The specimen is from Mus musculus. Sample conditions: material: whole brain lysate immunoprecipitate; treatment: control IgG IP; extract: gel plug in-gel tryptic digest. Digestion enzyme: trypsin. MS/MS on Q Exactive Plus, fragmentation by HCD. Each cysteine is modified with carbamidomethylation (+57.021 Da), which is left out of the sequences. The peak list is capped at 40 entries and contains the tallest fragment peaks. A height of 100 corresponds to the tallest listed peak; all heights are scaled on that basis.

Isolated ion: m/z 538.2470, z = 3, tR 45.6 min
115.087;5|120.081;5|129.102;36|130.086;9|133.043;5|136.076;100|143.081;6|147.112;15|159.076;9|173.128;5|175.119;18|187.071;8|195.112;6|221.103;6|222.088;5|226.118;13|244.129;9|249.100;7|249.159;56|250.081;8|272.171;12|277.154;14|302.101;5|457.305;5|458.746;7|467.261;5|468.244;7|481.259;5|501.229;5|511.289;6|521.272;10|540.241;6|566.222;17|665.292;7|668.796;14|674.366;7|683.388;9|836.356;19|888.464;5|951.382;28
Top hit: not identified